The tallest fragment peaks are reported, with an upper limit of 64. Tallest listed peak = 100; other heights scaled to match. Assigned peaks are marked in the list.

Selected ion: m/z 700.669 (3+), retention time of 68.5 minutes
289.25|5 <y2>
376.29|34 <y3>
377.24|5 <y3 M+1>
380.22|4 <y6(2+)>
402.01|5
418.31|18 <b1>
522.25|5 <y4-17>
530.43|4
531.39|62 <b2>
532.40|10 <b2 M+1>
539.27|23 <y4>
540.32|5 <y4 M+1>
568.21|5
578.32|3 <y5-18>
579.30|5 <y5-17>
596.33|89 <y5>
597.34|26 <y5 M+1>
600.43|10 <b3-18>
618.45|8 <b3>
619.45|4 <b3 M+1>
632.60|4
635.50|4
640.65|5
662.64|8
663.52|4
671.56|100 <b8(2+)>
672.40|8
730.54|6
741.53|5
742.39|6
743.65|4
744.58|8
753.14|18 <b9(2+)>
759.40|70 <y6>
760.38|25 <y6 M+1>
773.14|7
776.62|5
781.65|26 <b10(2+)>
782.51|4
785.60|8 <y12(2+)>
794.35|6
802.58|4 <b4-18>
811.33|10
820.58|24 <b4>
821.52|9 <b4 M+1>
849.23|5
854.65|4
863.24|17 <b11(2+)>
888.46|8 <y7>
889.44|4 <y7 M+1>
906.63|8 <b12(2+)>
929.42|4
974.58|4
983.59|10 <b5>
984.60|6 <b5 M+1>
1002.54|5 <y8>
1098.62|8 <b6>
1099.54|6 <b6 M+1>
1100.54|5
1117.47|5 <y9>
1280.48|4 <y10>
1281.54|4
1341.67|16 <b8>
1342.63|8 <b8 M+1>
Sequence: (itraq8)-LISW(ox)YDNEYGYSNR (90%)
Formula: C88[13C]7H134N23[15N]O30
Calculated mass: 2098.9903 Da
Intensity explained: 84%
Bonds covered: 12 of 13
Precursor neutral mass: 2098.985 Da

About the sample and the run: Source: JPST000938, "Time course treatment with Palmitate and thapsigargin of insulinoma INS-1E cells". Sampled organism(s): Rattus rattus. The sample: material: INS-1E insulinoma cells; strain: INS-1E. Digestion of the proteins employed trypsin. Spectra were recorded on LTQ Orbitrap Velos using CID fragmentation. Fragment m/z values are accurate only to about 0.5.